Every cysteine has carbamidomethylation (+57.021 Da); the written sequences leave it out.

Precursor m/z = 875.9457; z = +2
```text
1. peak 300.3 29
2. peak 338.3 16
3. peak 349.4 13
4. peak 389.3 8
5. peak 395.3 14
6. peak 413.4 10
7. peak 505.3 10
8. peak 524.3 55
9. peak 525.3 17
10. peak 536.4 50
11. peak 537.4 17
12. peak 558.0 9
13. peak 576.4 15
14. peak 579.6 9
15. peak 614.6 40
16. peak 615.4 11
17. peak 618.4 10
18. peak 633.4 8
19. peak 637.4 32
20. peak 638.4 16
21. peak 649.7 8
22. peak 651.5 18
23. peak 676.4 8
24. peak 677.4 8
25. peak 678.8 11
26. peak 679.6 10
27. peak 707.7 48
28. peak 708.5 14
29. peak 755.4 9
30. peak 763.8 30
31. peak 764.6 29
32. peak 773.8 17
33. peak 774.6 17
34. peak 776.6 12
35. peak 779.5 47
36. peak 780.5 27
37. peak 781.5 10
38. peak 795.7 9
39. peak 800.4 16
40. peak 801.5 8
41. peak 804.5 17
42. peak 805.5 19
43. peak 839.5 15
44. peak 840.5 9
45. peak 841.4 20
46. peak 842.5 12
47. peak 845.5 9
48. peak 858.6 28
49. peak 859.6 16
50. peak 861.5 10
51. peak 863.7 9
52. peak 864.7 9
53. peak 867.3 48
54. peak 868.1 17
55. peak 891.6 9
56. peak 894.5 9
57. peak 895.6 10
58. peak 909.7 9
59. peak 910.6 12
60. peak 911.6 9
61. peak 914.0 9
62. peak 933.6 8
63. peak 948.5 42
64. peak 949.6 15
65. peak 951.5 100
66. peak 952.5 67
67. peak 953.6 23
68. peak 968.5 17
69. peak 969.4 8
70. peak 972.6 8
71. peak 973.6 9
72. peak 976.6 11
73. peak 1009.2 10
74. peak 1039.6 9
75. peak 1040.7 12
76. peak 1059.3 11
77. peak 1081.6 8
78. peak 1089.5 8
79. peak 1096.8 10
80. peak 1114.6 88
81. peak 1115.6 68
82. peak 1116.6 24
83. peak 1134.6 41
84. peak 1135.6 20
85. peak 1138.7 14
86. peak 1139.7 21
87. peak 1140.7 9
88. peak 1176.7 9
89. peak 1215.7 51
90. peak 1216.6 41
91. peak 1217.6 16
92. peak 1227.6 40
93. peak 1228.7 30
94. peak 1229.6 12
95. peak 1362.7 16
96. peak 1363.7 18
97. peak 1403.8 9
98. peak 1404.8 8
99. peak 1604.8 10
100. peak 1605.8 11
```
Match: (pyro)-QLLGELYGDKDFLEK
Match probability: 99%
Chemical formula: C81H123N17O26
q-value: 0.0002
Identified fragments: 338.3 [b3] | 389.3 [y3] | 395.3 [b4] | 524.3 [b5] | 525.3 [b5 13C] | 536.4 [y4] | 537.4 [y4 13C] | 558.0 [y9^2] | 614.6 [y10^2] | 633.4 [y5-18] | 637.4 [b6] | 638.4 [b6 13C] | 651.5 [y5] | 707.7 [y12^2] | 763.8 [y13^2] | 779.5 [y6] | 780.5 [y6 13C] | 800.4 [b7] | 801.5 [b7 13C] | 839.5 [b8-18] | 867.3 [parent-18^2] | 894.5 [y7] | 933.6 [y8-18] | 951.5 [y8] | 952.5 [y8 13C] | 972.6 [b9] | 1114.6 [y9] | 1115.6 [y9 13C] | 1215.7 [b11] | 1216.6 [b11 13C] | 1227.6 [y10] | 1228.7 [y10 13C] | 1362.7 [b12] | 1604.8 [b14] | 1605.8 [b14 13C]

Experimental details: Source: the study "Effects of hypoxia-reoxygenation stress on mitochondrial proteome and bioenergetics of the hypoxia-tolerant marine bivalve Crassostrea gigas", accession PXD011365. The sample was sourced from Magallana gigas. Conditions of this sample: material: gill mitochondria; extract: phosphoprotein-enriched mitochondrial proteins. The digest was prepared with trypsin. The fragment scans are low resolution (about ±0.5 m/z).